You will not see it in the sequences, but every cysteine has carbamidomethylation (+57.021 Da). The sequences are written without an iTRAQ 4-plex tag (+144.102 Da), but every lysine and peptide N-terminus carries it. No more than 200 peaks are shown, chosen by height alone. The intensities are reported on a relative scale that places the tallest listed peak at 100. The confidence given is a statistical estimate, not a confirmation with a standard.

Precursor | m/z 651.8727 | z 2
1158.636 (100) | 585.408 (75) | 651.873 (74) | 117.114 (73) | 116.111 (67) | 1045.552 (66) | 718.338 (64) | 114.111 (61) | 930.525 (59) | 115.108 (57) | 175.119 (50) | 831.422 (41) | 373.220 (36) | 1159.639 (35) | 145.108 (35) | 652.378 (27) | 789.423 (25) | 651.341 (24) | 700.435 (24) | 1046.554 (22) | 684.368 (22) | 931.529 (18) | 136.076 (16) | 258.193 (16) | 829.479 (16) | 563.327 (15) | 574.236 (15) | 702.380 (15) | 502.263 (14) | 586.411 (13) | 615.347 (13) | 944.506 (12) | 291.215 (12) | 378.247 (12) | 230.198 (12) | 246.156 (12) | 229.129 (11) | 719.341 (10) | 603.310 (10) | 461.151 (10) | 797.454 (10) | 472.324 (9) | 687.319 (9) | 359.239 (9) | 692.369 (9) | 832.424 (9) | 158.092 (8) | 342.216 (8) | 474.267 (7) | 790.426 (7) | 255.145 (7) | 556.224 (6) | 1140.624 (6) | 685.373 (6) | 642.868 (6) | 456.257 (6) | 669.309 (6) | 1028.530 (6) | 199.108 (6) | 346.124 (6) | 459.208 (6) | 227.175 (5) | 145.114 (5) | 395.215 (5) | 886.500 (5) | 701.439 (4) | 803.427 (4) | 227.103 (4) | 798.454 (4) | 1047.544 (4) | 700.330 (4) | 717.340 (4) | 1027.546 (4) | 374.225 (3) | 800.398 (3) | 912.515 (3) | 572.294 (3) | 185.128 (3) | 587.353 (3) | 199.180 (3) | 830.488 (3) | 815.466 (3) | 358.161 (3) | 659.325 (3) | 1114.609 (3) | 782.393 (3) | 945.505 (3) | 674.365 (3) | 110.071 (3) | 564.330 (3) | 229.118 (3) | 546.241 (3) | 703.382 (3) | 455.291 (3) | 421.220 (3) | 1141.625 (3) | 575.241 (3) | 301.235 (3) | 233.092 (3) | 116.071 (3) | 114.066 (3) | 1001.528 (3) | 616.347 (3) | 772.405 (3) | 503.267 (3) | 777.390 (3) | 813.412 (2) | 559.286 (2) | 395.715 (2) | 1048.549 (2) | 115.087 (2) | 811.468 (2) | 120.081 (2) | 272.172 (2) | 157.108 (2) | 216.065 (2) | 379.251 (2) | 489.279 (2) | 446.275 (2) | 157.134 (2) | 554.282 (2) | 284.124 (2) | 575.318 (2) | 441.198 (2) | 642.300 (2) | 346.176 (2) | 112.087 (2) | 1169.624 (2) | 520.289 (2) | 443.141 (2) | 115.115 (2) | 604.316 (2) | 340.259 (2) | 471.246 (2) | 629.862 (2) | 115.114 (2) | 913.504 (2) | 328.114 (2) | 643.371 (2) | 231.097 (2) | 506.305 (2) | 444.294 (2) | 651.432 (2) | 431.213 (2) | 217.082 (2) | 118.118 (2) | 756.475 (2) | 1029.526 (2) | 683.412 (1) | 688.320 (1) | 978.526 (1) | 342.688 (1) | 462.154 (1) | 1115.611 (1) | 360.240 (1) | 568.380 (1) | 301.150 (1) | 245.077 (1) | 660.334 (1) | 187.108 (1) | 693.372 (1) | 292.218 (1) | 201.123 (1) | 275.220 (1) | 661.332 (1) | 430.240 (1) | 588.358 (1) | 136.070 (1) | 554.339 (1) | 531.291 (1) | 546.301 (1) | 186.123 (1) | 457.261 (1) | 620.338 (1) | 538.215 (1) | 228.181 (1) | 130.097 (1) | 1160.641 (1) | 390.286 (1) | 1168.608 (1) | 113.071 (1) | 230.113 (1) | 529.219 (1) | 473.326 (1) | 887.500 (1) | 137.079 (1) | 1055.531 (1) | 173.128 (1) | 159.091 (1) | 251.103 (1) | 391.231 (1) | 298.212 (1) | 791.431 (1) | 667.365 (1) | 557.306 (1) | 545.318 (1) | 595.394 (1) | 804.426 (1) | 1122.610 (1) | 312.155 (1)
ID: LDTEDLIIAR [99%]
PTMs: only the fixed ones; Formula: C54[13C]3H99N14[15N]O19; Mass error: -0.3 ppm; Cleavages seen: 9 of 9; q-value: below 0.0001; From protein: Cilia- and flagella- associated protein 210 (Cfap210, A0JLY1); Observed mass: 1301.731 Da
Peak annotations: 585.408 -> y5, 651.873 -> precursor++, 117.114 -> reporter ion, 116.111 -> reporter ion, 1045.552 -> y9, 718.338 -> b5, 114.111 -> reporter ion, 930.525 -> y8, 115.108 -> reporter ion, 175.119 -> y1, 831.422 -> b6, 373.220 -> b2, 145.108 -> cleaved tag, 652.378 -> precursor++ isotope, 700.435 -> y6, 1046.554 -> y9 isotope, 931.529 -> y8 isotope, 258.193 -> b1, 829.479 -> y7, 586.411 -> y5 isotope, 944.506 -> b7, 230.198 -> a1, 246.156 -> y2, 229.129 -> y2-NH3, 719.341 -> b5 isotope, 603.310 -> b4, 461.151 -> int(DTED), 472.324 -> y4, 359.239 -> y3, 832.424 -> b6 isotope, 158.092 -> y1-NH3, 342.216 -> y3-NH3, 474.267 -> b3, 642.868 -> precursor-H2O++, 456.257 -> b3-H2O, 1028.530 -> y9-NH3, 346.124 -> int(DTE), 459.208 -> int(TEDL), 227.175 -> int(LI), 701.439 -> y6 isotope, 803.427 -> a6, 700.330 -> b5-H2O, 1027.546 -> y9-H2O, 374.225 -> b2 isotope, 912.515 -> y8-H2O, 185.128 -> int(IA), 199.180 -> int(LI-CO), 830.488 -> y7 isotope, 358.161 -> int(EDL), 945.505 -> b7 isotope, 229.118 -> int(DL), 813.412 -> b6-H2O, 811.468 -> y7-H2O, 157.108 -> y1-H2O, 446.275 -> a3, 157.134 -> int(IA-CO), 575.318 -> a4, 112.087 -> imm. R-NH3, 115.115 -> reporter ion, 604.316 -> b4 isotope, 340.259 -> int(LII), 471.246 -> int(EDLI), 115.114 -> reporter ion, 913.504 -> y8-NH3, 328.114 -> int(DTE-H2O), 643.371 -> precursor-H2O++ isotope, 231.097 -> int(TE), 217.082 -> int(DT), 118.118 -> reporter ion isotope, 1029.526 -> y9-NH3 isotope, 683.412 -> y6-NH3, 462.154 -> int(DTED) isotope, 360.240 -> y3 isotope, 568.380 -> y5-NH3, 245.077 -> int(ED), 201.123 -> int(DL-CO), 457.261 -> b3-H2O isotope, 228.181 -> int(LI) isotope, 473.326 -> y4 isotope, 298.212 -> int(IIA), 804.426 -> a6 isotope

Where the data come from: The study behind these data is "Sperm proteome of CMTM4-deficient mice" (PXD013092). Taxon: Mus musculus. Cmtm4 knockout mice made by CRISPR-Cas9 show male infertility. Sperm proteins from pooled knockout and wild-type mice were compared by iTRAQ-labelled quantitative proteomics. Conditions of this sample: material: sperm; itraq mix: Cmtm4 knockout and wild type. The protease here was trypsin. Acquired on Q Exactive.